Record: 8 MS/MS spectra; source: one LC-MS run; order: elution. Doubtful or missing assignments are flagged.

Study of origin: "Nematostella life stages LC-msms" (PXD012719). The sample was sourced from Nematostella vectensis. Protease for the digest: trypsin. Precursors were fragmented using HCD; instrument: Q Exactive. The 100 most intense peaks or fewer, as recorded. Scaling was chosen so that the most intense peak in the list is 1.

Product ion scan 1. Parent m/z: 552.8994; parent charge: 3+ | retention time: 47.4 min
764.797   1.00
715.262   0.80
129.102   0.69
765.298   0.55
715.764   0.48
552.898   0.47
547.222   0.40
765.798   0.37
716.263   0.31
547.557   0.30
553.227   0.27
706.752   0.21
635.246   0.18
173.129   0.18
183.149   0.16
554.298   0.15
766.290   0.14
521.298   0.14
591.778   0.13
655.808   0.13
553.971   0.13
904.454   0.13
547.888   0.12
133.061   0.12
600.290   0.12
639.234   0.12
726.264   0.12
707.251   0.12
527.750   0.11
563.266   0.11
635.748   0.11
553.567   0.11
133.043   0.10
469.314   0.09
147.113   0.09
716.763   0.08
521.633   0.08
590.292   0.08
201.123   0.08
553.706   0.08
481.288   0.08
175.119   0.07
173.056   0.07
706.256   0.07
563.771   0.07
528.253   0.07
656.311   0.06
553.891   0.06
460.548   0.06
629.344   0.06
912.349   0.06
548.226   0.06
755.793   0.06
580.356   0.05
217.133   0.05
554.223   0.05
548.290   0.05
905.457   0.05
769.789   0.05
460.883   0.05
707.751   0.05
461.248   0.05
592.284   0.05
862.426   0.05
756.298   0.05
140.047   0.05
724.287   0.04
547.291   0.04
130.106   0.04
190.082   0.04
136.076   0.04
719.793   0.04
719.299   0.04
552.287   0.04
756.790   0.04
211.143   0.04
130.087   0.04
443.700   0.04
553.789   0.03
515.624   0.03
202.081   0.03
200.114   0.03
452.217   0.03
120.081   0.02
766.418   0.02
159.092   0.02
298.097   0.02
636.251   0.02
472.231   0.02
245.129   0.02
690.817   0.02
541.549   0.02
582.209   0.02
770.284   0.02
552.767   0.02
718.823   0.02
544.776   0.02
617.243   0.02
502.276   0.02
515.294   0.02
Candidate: KVC(cam)YH(cam)WSGSC(cam)C(cam)R - 0.90
Peaks accounted for: 175.119 y1, 582.209 y4, 639.234 y5, 726.264 y6, 912.349 y7, 635.246 y9++, 715.262 y10++, 764.797 y11++, 706.256 y10-H2O++, 706.752 y10-NH3++, 755.793 y11-H2O++, 211.143 b2-NH3, 547.222 prec-NH3+++, 552.898 prec+++, 133.043 immonium C(cam), 136.076 immonium Y, 159.092 immonium W, 547.557 prec-NH3+++ isotope, 547.888 prec-NH3+++ 2nd isotope, 548.226 prec-NH3+++ 3rd isotope, 553.227 prec+++ isotope, 553.567 prec+++ 2nd isotope, 635.748 y9++ isotope, 636.251 y9++ 2nd isotope, 707.251 y10-NH3++ isotope, 707.751 y10-NH3++ 2nd isotope, 715.764 y10++ isotope, 716.263 y10++ 2nd isotope, 716.763 y10++ 3rd isotope, 756.298 y11-H2O++ isotope, 765.298 y11++ isotope, 765.798 y11++ 2nd isotope

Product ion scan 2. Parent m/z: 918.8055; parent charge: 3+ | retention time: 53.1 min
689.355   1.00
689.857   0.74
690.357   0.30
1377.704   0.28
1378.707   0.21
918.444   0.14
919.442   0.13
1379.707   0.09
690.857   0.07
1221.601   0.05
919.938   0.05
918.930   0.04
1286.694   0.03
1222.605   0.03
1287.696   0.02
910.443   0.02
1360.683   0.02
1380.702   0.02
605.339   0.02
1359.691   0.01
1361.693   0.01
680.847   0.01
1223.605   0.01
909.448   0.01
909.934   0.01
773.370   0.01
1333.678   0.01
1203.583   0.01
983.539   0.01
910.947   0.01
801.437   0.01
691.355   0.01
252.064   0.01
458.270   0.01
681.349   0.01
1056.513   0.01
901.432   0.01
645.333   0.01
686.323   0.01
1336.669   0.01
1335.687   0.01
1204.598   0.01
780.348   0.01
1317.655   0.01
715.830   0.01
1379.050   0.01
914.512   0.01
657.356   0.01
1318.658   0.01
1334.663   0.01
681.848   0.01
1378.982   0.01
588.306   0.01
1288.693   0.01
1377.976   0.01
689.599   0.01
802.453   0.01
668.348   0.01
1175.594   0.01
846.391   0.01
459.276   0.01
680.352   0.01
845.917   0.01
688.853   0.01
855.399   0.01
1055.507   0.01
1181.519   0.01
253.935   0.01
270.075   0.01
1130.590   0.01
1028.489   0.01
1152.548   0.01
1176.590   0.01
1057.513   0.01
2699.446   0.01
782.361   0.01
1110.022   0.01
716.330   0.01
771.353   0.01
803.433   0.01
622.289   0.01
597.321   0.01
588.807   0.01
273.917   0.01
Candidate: not identified

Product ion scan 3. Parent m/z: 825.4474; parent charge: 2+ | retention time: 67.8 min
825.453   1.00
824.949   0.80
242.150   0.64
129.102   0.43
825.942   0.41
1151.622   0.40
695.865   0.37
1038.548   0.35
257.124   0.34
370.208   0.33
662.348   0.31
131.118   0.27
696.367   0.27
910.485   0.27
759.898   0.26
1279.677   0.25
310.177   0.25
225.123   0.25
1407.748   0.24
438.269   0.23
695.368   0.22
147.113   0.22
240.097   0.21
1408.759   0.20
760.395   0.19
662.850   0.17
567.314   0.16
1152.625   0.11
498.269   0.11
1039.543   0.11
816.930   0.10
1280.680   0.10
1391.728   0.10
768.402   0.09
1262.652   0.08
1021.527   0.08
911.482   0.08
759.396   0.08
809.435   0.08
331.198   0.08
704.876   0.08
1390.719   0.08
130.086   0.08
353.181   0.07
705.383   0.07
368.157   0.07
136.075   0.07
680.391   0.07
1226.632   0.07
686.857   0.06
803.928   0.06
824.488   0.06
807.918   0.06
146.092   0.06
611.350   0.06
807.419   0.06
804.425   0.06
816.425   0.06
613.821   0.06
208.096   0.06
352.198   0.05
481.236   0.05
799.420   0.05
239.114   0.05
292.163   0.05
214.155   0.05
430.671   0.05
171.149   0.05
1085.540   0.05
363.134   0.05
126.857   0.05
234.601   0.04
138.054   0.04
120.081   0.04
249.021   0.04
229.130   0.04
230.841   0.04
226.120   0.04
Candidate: IQQQLQTELEKYK picked at isotope +1 - 0.99
Peaks accounted for: 147.113 y1, 310.177 y2, 438.269 y3, 567.314 y4, 680.391 y5, 809.435 y6, 910.485 y7, 1038.548 y8, 1151.622 y9, 1279.677 y10, 1407.748 y11, 768.402 y12++, 242.150 b2, 370.208 b3, 498.269 b4, 611.350 b5, 129.102 y1-H2O, 130.086 y1-NH3, 292.163 y2-H2O, 1021.527 y8-NH3, 1262.652 y10-NH3, 1390.719 y11-NH3, 695.368 y11-H2O++, 695.865 y11-NH3++, 759.396 y12-H2O++, 759.898 y12-NH3++, 225.123 b2-NH3, 352.198 b3-H2O, 353.181 b3-NH3, 481.236 b4-NH3, 214.155 a2, 816.425 prec-NH3++, 824.949 prec++, 229.130 int(QQ-CO), 257.124 int(QQ), 136.075 immonium Y, 696.367 y11-NH3++ isotope, 760.395 y12-NH3++ isotope, 816.930 prec-NH3++ isotope, 825.453 prec++ isotope, 911.482 y7 isotope, 1039.543 y8 isotope, 1152.625 y9 isotope, 1280.680 y10 isotope, 1391.728 y11-NH3 isotope, 1408.759 y11 isotope

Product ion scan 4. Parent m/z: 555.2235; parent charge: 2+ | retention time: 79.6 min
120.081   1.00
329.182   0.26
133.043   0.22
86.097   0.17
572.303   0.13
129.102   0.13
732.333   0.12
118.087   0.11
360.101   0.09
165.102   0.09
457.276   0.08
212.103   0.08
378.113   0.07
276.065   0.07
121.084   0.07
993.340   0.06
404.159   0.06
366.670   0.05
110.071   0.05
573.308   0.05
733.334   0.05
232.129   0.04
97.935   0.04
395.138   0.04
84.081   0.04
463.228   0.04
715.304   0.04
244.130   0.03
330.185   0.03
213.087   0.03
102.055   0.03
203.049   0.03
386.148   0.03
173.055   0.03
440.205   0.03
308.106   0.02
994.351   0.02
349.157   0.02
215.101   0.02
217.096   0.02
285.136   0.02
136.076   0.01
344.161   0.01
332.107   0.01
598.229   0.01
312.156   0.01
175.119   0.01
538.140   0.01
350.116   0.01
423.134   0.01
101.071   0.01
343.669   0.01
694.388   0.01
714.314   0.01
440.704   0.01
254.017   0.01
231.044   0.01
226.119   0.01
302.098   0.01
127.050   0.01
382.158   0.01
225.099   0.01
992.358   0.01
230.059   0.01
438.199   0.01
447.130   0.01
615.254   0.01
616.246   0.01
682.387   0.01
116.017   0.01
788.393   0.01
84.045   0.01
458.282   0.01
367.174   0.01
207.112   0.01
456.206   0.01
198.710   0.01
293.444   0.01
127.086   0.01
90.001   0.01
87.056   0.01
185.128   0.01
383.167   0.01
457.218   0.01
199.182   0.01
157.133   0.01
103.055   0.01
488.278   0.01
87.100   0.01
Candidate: C(pyrocam)SFC(cam)DKPNV - 0.75 / other - 0.25
Peaks accounted for: 118.087 y1, 232.129 y2, 329.182 y3, 457.276 y4, 572.303 y5, 732.333 y6, 366.670 y6++, 440.205 y7++, 231.044 b2, 378.113 b3, 538.140 b4, 992.358 b8, 215.101 y2-NH3, 312.156 y3-NH3, 715.304 y6-NH3, 360.101 b3-H2O, 116.017 a1, 203.049 a2, 350.116 a3, 212.103 int(PN), 244.130 int(DK), 276.065 int(C(cam)D), 308.106 int(FC(cam)), 395.138 int(SFC(cam)), 404.159 int(C(cam)DK), 423.134 int(FC(cam)D), 84.081 immonium K-NH3, 87.056 immonium N, 120.081 immonium F, 133.043 immonium C(cam), 121.084 immonium F isotope, 330.185 y3 isotope, 367.174 y6++ isotope, 440.704 y7++ isotope, 458.282 y4 isotope, 573.308 y5 isotope, 733.334 y6 isotope

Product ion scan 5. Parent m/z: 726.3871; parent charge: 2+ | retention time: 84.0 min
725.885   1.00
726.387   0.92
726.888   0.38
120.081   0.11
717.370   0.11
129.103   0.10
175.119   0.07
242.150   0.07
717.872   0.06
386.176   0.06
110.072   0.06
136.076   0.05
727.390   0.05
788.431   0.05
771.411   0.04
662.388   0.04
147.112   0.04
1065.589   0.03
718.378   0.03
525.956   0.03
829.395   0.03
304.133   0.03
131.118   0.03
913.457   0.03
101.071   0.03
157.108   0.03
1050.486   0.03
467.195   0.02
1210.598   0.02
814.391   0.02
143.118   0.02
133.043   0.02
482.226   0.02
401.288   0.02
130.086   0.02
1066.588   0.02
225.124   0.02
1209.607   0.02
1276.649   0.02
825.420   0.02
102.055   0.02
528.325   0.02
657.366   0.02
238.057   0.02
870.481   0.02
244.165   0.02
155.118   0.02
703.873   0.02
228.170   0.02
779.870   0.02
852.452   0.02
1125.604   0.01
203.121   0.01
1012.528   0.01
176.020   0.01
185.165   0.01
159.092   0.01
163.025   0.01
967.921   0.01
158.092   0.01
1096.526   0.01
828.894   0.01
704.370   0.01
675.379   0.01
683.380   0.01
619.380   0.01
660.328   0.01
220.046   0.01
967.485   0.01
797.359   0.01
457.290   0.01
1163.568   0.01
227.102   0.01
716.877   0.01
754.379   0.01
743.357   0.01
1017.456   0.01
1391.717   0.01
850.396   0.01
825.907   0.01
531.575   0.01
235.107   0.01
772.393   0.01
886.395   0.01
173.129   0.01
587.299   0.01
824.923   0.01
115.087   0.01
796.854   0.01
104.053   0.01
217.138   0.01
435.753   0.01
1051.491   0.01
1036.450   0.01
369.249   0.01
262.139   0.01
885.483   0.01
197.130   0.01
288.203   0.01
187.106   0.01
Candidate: RNDLTSYAEILR picked at isotope +1 - 0.99
Peaks accounted for: 175.119 y1, 288.203 y2, 401.288 y3, 1065.589 y9, 386.176 b3, 850.396 b7, 1050.486 b9, 1163.568 b10, 1276.649 b11, 157.108 y1-H2O, 158.092 y1-NH3, 482.226 b4-NH3, 716.877 prec-H2O++, 717.370 prec-NH3++, 725.885 prec++, 102.055 immonium E, 136.076 immonium Y, 717.872 prec-NH3++ isotope, 718.378 prec-NH3++ 2nd isotope, 726.387 prec++ isotope, 726.888 prec++ 2nd isotope, 727.390 prec++ 3rd isotope, 1051.491 b9 isotope, 1066.588 y9 isotope

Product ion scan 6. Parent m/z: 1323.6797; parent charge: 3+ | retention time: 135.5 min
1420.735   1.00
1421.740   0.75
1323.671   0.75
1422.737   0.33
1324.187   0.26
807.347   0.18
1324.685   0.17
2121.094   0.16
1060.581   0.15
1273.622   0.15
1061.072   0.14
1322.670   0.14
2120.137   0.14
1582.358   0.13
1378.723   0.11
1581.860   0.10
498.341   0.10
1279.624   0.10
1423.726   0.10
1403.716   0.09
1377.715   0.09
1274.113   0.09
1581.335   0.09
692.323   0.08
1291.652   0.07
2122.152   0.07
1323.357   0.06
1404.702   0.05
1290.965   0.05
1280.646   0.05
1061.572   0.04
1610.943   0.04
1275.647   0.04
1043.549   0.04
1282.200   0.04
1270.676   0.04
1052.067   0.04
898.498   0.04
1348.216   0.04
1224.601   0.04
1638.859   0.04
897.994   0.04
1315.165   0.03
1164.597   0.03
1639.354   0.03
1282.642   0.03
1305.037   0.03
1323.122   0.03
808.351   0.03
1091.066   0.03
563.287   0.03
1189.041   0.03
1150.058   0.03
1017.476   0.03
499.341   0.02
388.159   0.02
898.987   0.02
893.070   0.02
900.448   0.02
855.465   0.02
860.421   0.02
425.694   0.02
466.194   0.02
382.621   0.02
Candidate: AYEKAEDPIYVLENNVPIDTGYYLENQLSKPLLR picked at isotope +1 - 0.55 / other - 0.45
Peaks accounted for: 498.341 y4, 897.994 y15++, 2120.137 y18, 1060.581 y18++, 1581.335 y27++, 1638.859 y28++, 563.287 b5, 692.323 b6, 807.347 b7, 1017.476 b9, 1279.624 b11, 1052.067 y18-NH3++, 1323.357 prec+++, 499.341 y4 isotope, 808.351 b7 isotope, 898.498 y15++ isotope, 1639.354 y28++ isotope

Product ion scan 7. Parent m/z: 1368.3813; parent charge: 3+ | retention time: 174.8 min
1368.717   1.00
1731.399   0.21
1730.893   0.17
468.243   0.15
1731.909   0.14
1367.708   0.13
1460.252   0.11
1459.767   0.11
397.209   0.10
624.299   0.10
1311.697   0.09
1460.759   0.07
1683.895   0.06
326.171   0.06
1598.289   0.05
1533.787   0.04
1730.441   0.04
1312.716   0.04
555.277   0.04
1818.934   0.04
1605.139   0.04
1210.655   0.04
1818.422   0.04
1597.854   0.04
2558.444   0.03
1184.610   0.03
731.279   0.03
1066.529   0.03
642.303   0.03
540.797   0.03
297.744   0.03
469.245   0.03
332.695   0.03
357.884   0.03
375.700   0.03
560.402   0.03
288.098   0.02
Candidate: DPLAASSPAVQFPVVSDYVEVFVSAVDTPGHFWVQLVK picked at isotope +2 - 0.40 / DPLAASSPAVQFPVVSDYVEVFVSAVDTPGHFWVQ(deam)LVK picked at isotope +1 - 0.15 / other - 0.45
Peaks accounted for for the leading candidate: 1210.655 y10, 1311.697 y11, 1683.895 y15, 326.171 b3, 397.209 b4, 468.243 b5, 555.277 b6, 642.303 b7, 1184.610 b12, 624.299 b7-H2O, 1367.708 prec+++, 469.245 b5 isotope

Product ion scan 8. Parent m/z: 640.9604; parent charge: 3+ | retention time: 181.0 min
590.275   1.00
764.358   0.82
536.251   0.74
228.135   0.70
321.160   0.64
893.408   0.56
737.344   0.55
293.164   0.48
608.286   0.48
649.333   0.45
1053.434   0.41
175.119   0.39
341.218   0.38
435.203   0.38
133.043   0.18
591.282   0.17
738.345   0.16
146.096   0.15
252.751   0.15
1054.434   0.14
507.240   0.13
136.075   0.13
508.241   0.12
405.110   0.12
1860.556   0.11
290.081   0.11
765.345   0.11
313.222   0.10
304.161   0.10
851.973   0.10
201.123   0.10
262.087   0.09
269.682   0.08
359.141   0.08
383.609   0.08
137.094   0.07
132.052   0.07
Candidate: (+26)-FFWTFLC(cam)EDLTMER - 0.90
Peaks accounted for: 175.119 y1, 304.161 y2, 435.203 y3, 536.251 y4, 649.333 y5, 764.358 y6, 893.408 y7, 1053.434 y8, 321.160 b2, 507.240 b3, 608.286 b4, 590.275 b4-H2O, 737.344 b5-H2O, 146.096 a1, 293.164 a2, 262.087 int(C(cam)E-CO), 290.081 int(C(cam)E), 405.110 int(C(cam)ED), 133.043 immonium C(cam), 591.282 b4-H2O isotope, 738.345 b5-H2O isotope, 1054.434 y8 isotope